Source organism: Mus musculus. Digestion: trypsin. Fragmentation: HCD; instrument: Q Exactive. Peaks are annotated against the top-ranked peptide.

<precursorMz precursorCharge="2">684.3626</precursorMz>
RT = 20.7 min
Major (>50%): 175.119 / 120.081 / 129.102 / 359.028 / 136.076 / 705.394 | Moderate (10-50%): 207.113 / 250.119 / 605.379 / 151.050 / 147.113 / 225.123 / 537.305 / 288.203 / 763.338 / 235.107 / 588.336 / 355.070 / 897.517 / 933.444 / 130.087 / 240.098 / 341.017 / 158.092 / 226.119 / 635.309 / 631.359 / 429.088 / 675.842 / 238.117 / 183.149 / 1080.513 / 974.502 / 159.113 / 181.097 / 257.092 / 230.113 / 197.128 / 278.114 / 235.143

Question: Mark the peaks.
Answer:
| m/z | ion |
|---|---|
| 175.119 | y1 |
| 288.203 | y2 |
| 605.379 | y5 |
| 278.114 | b2 |
| 763.338 | b6 |
| 933.444 | b8 |
| 1080.513 | b9 |
| 158.092 | y1-NH3 |
| 974.502 | y8-NH3 |
| 250.119 | a2 |
| 675.842 | p-NH3(2+) |
| 120.081 | Imm-F |
| 136.076 | Imm-Y |

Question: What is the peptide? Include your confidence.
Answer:
1) NYVRDDAVFIR (confidence 0.90)

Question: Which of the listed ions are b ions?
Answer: b2, b6, b8 and b9.

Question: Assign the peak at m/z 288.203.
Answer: At m/z 288.203 the ion is y2, which denotes the last 2 residues (IR), charge 1+.

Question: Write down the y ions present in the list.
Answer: y1, y2 and y5.

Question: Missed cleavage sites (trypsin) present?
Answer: 1 missed: after R4.